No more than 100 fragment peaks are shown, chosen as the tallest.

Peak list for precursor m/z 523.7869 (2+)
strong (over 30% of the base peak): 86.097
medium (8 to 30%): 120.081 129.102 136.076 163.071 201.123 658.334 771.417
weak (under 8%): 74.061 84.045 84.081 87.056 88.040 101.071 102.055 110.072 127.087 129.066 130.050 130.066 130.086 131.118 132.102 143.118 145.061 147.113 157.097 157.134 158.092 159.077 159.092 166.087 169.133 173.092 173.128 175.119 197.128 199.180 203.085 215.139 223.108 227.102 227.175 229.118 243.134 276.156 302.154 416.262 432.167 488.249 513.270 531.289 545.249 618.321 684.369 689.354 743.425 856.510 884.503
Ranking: {"RC[Carbamidomethyl]DIIIISG": "98%"}
Modifications: carbamidomethylation on C2; Formula: C44H79N13O14S; Mass error: +0.2 ppm; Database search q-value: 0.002; From protein: Vigilin (Hdlbp, Q8VDJ3); Organism: Mus musculus; Observed mass: 1045.559 Da; Termini: one end was not made by the enzyme
Ions assigned: {"163.071": "y2", "276.156": "y3", "432.167": "b3", "545.249": "b4", "658.334": "b5", "771.417": "b6", "884.503": "b7", "145.061": "y2-H2O", "743.425": "a6", "856.510": "a7", "173.128": "internal-IS-CO", "199.180": "internal-II-CO", "201.123": "internal-IS", "227.175": "internal-II", "229.118": "internal-DI", "86.097": "imm. L/I", "88.040": "imm. D"}

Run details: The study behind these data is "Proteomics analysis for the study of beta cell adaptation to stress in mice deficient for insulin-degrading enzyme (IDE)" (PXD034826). The sample originates from Mus musculus. Experimental condition: strain: NOD; material: pancreatic islets. Proteins were digested with trypsin. The instrument was timsTOF. Where isotope peaks gave a fragment's charge, it was converted to its singly charged m/z.